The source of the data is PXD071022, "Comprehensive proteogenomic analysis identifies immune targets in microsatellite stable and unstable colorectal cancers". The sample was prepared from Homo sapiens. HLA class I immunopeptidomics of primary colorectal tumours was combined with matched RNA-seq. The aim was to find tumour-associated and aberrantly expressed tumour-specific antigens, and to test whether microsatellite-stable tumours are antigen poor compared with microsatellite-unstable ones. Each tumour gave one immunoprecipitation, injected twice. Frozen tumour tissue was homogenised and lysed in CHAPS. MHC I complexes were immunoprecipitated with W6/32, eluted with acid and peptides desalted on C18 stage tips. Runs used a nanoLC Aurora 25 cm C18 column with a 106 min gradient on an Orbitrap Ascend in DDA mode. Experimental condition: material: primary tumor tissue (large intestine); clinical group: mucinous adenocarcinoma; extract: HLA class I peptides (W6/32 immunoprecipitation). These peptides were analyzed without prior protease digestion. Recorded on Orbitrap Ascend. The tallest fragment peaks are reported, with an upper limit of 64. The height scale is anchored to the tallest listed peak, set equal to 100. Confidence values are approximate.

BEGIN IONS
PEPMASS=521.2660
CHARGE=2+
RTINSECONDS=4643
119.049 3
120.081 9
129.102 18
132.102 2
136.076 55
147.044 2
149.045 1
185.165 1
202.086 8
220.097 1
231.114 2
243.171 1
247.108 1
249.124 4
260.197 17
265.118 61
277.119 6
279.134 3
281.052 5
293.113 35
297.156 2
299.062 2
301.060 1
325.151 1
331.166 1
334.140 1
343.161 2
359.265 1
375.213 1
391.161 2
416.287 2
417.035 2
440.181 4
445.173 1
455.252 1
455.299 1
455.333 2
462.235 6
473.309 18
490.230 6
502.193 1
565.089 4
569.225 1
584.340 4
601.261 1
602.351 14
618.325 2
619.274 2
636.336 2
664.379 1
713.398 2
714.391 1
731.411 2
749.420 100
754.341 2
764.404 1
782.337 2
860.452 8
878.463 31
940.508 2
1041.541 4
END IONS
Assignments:
F immonium 120.081
y1 132.102
Y immonium 136.076
y2-NH3 243.171
int(EF-CO) 249.124
y2 260.197
a2 265.118
int(EF) 277.119
b2 293.113
int(FEG) 334.140
int(EGGV) 343.161
y3 359.265
y7++ 375.213
int(FEGG) 391.161
y4 416.287
b3 440.181
y5 473.309
b4 569.225
y6-H2O 584.340
y6 602.351
y7-H2O 731.411
y7 749.420
a7 754.341
b7 782.337
y8-H2O 860.452
y8 878.463
Candidates:
1. YEFEGGVKL (99%)
Modified residues: none
Elemental formula: C49H72N10O15
Calculated mass: 1040.5179 Da
Bond coverage: 8 of 8